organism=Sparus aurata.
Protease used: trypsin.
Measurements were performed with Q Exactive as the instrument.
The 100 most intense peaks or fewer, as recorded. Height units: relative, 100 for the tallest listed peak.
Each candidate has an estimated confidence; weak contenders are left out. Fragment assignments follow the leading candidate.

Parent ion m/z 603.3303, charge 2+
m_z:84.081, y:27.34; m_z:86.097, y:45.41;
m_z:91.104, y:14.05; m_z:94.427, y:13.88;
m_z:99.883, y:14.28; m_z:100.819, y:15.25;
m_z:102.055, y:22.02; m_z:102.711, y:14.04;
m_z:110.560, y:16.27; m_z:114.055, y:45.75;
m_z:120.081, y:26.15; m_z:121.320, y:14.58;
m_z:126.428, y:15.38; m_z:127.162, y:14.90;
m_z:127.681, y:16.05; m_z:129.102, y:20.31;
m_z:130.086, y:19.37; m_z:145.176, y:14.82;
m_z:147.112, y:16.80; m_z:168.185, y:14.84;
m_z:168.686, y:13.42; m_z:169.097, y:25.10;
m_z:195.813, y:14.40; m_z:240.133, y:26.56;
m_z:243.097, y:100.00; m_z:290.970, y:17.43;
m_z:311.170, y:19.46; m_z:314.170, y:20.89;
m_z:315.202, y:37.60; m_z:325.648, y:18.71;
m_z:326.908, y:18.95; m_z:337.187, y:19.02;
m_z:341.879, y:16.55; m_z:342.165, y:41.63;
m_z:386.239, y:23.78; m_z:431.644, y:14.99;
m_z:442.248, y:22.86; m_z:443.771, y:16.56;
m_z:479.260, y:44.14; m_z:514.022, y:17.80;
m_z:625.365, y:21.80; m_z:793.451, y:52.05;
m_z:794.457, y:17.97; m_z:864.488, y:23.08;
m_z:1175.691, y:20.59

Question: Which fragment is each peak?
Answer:
mz,ion
147.112,y1 +K
315.202,y3 +PA
386.239,y4 +A
625.365,y7 +PAA
793.451,y9 +PA
864.488,y10 +A
114.055,b1 +(+42.01)-A
243.097,b2 +E
342.165,b3 +V
129.102,y1-H2O
130.086,y1-NH3
314.170,a3
240.133,APA internal
311.170,APAA internal
337.187,APAP internal
479.260,PAPAAA internal
84.081,immonium K-NH3
102.055,immonium E
794.457,y9 13C

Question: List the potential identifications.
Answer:
- (+42.01)-AEVAPAPAAAPAK: 0.99

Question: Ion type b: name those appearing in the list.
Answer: b1, b2 and b3.

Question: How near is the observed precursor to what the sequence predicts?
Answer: Using the theoretical m/z of 603.3299, one obtains an error of +0.7 ppm.

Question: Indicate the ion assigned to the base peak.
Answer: The annotation at m/z 243.097 is b2, which stands for the first 2 residues (AE), charge 1+.

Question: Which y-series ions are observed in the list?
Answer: y1, y3, y4, y7, y9 and y10.